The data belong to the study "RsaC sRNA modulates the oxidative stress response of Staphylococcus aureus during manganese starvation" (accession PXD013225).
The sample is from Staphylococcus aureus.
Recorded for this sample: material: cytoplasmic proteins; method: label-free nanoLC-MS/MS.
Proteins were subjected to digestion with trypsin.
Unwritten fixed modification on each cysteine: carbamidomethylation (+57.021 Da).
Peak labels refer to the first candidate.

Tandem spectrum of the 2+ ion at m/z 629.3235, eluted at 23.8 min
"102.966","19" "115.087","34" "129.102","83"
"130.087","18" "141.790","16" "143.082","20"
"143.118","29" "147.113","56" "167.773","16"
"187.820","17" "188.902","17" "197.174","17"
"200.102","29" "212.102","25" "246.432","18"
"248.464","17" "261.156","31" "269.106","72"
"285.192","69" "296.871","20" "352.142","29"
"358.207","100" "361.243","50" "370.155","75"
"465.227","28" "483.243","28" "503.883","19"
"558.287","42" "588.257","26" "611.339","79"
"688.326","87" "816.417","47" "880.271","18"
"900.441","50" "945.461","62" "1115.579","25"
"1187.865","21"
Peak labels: 147.11 (y1 +K) | 261.16 (y2 +N) | 358.21 (y3 +P) | 688.33 (y7) | 816.42 (y8 +K) | 945.46 (y9 +E) | 1115.58 (y11 +GI) | 558.29 (y11²⁺) | 143.08 (b2 +AA) | 200.10 (b3 +G) | 900.44 (b10) | 129.10 (y1-H2O) | 130.09 (y1-NH3) | 115.09 (a2) | 212.10 (internal PN)
Candidates:
* AAGIEKGSGEPNK: 99%
Formula: C52H88N16O20
Monoisotopic mass: 1256.6361 Da
Precursor mass error: -2.9 ppm
Backbone bonds with an ion: 8 of 12
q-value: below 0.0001
Source protein: Large ribosomal subunit protein uL11 (rplK, P0A0F1)
Residues: 82-94
Measured neutral mass: 1256.632 Da
Order not fixed by the main ion series: G7-E10